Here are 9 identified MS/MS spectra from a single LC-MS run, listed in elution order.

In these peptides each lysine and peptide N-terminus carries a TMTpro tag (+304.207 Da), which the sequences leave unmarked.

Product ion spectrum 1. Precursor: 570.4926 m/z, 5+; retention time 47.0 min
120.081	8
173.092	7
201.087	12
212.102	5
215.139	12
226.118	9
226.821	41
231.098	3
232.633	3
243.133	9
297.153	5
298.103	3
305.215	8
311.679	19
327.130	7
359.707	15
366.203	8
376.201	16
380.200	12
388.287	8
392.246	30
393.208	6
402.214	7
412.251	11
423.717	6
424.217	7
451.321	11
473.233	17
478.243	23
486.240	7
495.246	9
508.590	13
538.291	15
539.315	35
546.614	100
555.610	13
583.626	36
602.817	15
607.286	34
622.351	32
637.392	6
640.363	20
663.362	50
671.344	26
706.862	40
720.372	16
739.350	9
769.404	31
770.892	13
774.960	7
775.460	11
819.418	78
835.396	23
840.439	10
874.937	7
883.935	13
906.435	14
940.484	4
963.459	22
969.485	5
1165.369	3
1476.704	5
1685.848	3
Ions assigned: 546.614 is y11^3, 819.418 is y11^2, 706.862 is y9^2, 539.315 is b2, 622.351 is b3-18, 769.404 is b4, 392.246 is b1, 671.344 is y8^2, 640.363 is b3, 602.817 is y7^2, 538.291 is y6^2, 770.892 is y10^2, 883.935 is y12^2, 201.087 is EA internal, 215.139 is EI-28 internal, 451.321 is y1, 412.251 is y4^2, 840.439 is b5, 243.133 is EI internal, 226.118 is PQ internal, 120.081 is immonium F, 305.215 is cleaved tag, 874.937 is y12-18^2, 173.092 is EA-28 internal, 402.214 is y7^3, 297.153 is PQA internal, 969.485 is b6, 940.484 is y13^2, 231.098 is TE internal
Best hit: SFTEAEIEPQAHEHDRSEK (99%)
Intensity explained: 55%
Bond coverage: 15 of 18
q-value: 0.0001
Source protein: Isovaleryl-CoA dehydrogenase (Bd1201, Q6MNP2)

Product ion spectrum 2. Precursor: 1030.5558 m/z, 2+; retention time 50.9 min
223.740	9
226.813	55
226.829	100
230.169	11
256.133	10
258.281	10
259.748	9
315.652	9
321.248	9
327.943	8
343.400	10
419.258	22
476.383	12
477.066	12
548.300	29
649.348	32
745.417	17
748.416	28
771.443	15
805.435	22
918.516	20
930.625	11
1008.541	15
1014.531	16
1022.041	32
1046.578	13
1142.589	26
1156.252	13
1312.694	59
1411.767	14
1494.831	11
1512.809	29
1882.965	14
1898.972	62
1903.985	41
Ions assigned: 1312.694 is y11, 1022.041 is precursor-17^2, 649.348 is b3, 548.300 is b2, 1512.809 is y13, 748.416 is b4, 1142.589 is y9, 419.258 is b1, 805.435 is b5, 918.516 is b6, 1014.531 is y8, 771.443 is y6, 1411.767 is y12, 1046.578 is b7
Best hit: NETVGIQNEQVQQIR (99%)
Intensity explained: 44%
Bond coverage: 8 of 14
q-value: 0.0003
Source protein: Transporter (B9G79_14060, A0A1Z3NAW0)

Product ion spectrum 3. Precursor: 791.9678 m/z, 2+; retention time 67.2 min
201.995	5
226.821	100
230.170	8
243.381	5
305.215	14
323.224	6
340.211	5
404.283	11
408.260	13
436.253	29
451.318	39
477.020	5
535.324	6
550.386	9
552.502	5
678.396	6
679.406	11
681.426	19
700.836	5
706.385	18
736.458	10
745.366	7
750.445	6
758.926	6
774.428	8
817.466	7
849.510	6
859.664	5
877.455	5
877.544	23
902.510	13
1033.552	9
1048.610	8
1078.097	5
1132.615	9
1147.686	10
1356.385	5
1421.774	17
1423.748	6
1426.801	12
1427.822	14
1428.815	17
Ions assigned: 451.318 is y1, 436.253 is b1, 877.544 is y5, 681.426 is y3, 706.385 is b4, 305.215 is cleaved tag, 902.510 is b6, 408.260 is a1, 1147.686 is y8, 1033.552 is b7, 550.386 is y2, 1132.615 is b8, 1048.610 is y7, 535.324 is b2
Best hit: MVGNPVMVK (99%)
Intensity explained: 41%
Bond coverage: 6 of 8
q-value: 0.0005
Source protein: FecR protein domain-containing protein (Bd2642, Q6MJX4)

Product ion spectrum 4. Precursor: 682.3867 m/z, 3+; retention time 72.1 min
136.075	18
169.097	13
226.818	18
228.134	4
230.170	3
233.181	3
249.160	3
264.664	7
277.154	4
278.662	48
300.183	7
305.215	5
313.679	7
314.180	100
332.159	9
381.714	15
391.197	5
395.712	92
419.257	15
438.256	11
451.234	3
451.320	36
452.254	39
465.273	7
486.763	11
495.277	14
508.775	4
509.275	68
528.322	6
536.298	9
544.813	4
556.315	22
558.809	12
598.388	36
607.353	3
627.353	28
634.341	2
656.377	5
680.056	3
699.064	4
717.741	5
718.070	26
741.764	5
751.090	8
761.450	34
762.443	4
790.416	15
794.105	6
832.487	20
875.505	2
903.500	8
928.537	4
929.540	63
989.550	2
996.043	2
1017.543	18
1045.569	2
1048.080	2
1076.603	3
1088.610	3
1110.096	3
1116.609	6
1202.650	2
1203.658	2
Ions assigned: 314.180 is b3^2, 395.712 is b4^2, 509.275 is b6^2, 929.540 is y5, 278.662 is b2^2, 452.254 is b5^2, 598.388 is y2, 451.320 is y1, 761.450 is y3, 627.353 is b3, 556.315 is b2, 832.487 is y4, 136.075 is immonium Y, 1017.543 is b6, 790.416 is b4, 419.257 is b1, 169.097 is PA internal, 558.809 is b7^2, 332.159 is PAY internal, 903.500 is b5, 465.273 is y5^2, 1116.609 is b7, 528.322 is a2, 391.197 is YLN internal, 305.215 is cleaved tag, 228.134 is LN internal, 277.154 is YL internal, 1088.610 is a7, 249.160 is YL-28 internal, 875.505 is a5, 634.341 is b9-17^2, 989.550 is a6
Best hit: NHAYLNVPAYFK (99%)
Intensity explained: 78%
Bond coverage: 11 of 11
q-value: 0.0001
Source protein: Ppx protein (ppx, Q6MMU8)

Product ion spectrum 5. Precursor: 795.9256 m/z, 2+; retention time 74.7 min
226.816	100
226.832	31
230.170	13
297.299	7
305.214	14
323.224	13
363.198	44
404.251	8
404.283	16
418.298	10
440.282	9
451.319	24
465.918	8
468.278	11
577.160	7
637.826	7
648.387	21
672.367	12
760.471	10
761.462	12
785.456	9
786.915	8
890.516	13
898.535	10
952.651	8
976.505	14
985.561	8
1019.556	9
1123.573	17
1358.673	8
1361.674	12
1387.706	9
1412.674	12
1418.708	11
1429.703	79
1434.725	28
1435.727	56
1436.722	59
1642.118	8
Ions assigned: 363.198 is y3, 1123.573 is y10, 305.214 is cleaved tag, 976.505 is y9, 672.367 is b3, 468.278 is b1, 898.535 is b5, 440.282 is a1, 785.456 is b4, 985.561 is b6, 786.915 is precursor-18^2
Best hit: YFGLLSQDSTR (99%)
Intensity explained: 21%
Bond coverage: 7 of 10
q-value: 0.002
Source protein: Uncharacterized protein (Bd2079, Q6MLD3)

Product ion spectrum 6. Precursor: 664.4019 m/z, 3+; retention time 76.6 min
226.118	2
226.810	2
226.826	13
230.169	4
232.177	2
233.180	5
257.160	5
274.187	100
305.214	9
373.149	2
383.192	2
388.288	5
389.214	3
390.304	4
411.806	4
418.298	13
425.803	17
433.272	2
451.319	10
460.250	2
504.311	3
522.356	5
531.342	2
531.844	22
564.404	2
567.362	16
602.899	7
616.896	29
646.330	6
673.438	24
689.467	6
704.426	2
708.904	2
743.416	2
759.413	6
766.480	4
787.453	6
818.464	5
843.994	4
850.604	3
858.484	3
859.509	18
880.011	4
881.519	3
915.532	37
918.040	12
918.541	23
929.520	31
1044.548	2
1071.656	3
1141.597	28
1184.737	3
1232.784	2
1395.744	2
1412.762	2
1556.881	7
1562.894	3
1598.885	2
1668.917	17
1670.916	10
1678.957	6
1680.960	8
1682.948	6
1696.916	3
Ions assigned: 274.187 is y2, 929.520 is y8, 616.896 is b6^2, 1141.597 is y10, 673.438 is b7^2, 531.844 is b4^2, 859.509 is b10^2, 425.803 is b2^2, 567.362 is b5^2, 418.298 is b1, 305.214 is cleaved tag, 1556.881 is y11-17, 646.330 is y5, 787.453 is y11^2, 759.413 is y6, 257.160 is y2-17, 766.480 is b8^2, 390.304 is a1, 389.214 is y3, 850.604 is b2, 858.484 is y7, 383.192 is PDAV internal, 460.250 is y4, 373.149 is WAD internal, 1044.548 is y9, 1232.784 is b6
Best hit: LKPDAVIWADVR (99%)
Intensity explained: 61%
Bond coverage: 10 of 11
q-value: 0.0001
Source protein: Uncharacterized protein (Bd0183, Q6MRA8)

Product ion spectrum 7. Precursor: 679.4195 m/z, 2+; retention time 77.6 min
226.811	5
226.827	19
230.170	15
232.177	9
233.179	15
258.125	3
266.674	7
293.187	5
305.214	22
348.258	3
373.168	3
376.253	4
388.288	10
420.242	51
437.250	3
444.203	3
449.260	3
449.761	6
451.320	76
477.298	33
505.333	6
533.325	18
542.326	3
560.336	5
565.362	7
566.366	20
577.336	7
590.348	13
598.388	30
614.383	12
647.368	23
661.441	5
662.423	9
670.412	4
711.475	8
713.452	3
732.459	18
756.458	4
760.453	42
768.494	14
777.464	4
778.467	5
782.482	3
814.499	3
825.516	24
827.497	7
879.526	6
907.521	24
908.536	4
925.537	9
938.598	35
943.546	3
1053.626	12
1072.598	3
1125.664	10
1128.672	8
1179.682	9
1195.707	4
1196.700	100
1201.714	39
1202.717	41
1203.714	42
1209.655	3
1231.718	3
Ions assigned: 451.320 is y1, 420.242 is b1, 760.453 is b5, 938.598 is y6, 598.388 is y2, 825.516 is y5, 907.521 is b6, 647.368 is b4, 305.214 is cleaved tag, 732.459 is a5, 533.325 is b2, 768.494 is y4, 590.348 is b3, 711.475 is y3, 879.526 is a6, 505.333 is a2, 670.412 is precursor-18^2
Best hit: DLGGLFK (99%)
Intensity explained: 44%
Bond coverage: 6 of 6
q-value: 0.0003
Source protein: Galactokinase (lmbP, Q6MP39)

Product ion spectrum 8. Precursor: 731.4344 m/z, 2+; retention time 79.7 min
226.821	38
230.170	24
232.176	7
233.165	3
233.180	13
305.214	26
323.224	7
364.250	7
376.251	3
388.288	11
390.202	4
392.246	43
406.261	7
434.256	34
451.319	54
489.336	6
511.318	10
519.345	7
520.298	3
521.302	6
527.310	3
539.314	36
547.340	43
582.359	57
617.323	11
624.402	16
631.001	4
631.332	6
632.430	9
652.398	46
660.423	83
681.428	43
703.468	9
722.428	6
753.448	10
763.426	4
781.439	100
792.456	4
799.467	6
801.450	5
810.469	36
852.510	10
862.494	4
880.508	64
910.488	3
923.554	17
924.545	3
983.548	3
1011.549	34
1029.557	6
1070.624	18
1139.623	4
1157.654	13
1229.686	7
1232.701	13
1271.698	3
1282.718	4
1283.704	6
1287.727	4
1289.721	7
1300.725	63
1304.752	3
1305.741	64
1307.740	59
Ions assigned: 781.439 is b4, 880.508 is b5, 582.359 is y2, 451.319 is y1, 652.398 is b3, 681.428 is y3, 392.246 is b1, 539.314 is b2, 810.469 is y4, 1011.549 is b6, 305.214 is cleaved tag, 1070.624 is y6, 923.554 is y5, 624.402 is a3, 511.318 is a2, 852.510 is a5, 753.448 is a4, 364.250 is a1, 521.302 is b2-18, 722.428 is precursor-18^2, 763.426 is b4-18, 390.202 is FLE internal, 792.456 is y4-18, 862.494 is b5-18, 983.548 is a6
Best hit: SFLEVMK (99%)
Intensity explained: 52%
Bond coverage: 6 of 6
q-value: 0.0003
Source protein: Microtubule binding protein (Bd1167, Q6MNS1)

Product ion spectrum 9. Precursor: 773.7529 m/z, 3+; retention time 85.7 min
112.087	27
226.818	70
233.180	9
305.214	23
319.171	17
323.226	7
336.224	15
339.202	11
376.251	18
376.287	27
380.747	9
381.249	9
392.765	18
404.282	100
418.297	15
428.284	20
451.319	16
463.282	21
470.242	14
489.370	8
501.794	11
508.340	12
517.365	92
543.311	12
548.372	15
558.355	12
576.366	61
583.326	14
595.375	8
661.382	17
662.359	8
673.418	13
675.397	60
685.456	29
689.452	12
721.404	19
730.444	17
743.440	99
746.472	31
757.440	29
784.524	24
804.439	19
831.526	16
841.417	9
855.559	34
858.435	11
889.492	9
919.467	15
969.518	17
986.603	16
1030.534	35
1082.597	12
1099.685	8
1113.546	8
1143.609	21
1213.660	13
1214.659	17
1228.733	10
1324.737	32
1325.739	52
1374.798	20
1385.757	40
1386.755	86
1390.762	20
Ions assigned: 517.365 is b2, 112.087 is immonium R-17, 305.214 is cleaved tag, 804.439 is y7, 831.526 is b6, 919.467 is y8, 418.297 is b1, 689.452 is b4, 489.370 is a2, 1113.546 is y10
Best hit: IVTAAALFDGHDASINIMR (90%)
Intensity explained: 15%
Bond coverage: 7 of 18
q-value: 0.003
Source protein: Fused isobutyryl-CoA mutase (icmF, Q6MLZ8)

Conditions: Origin (species): Bdellovibrio bacteriovorus HD100. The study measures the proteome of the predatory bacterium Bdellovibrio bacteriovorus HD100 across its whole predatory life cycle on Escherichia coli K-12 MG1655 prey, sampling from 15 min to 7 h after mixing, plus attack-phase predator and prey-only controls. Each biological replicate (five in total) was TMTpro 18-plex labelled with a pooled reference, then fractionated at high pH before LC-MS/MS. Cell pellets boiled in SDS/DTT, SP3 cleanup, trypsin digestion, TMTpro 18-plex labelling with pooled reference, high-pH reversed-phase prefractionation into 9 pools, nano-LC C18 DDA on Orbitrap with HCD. Recorded for this sample: strain: HD100 and K-12 MG1655; material: cell pellet; genotype: wild type; medium: Ca/HEPES buffer. Proteins were digested with trypsin. Instrument = Orbitrap Fusion Lumos.